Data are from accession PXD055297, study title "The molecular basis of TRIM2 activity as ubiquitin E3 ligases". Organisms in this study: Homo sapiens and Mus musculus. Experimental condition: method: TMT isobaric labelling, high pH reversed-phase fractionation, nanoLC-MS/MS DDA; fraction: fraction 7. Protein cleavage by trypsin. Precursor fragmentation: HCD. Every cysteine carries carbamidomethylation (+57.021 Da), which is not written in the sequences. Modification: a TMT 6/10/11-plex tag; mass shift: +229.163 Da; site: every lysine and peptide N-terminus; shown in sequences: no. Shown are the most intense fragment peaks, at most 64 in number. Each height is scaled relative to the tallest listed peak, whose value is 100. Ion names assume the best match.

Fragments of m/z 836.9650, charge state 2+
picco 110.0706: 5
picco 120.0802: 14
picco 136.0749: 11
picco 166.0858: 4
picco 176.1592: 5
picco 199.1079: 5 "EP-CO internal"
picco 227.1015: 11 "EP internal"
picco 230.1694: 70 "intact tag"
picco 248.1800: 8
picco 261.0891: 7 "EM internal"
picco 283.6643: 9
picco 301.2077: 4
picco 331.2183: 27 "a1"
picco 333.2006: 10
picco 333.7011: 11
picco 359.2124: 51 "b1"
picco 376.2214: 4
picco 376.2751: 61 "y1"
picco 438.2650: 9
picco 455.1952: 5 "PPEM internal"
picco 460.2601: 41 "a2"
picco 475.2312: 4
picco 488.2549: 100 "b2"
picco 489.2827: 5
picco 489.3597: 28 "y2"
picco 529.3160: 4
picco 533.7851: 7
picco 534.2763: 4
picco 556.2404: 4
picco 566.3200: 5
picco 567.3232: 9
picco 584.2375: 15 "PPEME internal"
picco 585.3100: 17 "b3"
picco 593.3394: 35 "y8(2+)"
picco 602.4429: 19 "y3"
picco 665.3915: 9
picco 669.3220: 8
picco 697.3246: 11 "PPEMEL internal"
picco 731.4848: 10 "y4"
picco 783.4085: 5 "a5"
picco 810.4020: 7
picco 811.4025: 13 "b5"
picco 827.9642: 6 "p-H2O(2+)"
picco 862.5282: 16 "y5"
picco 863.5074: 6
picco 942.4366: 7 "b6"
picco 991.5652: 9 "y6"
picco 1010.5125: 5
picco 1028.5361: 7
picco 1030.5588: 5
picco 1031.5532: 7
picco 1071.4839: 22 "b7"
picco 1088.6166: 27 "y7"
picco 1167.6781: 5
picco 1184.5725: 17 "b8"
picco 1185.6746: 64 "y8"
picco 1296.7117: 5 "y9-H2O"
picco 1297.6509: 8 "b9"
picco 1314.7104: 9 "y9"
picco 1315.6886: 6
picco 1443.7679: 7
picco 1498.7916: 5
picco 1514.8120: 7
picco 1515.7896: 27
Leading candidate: EEPPEMELLK
Chance of being right: 0.99
Modified residues: only the fixed ones
Theoretical neutral mass: 1671.9159 Da
Precursor error: -0.3 ppm
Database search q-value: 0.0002
Species: Mus musculus
Precursor neutral mass: 1671.915 Da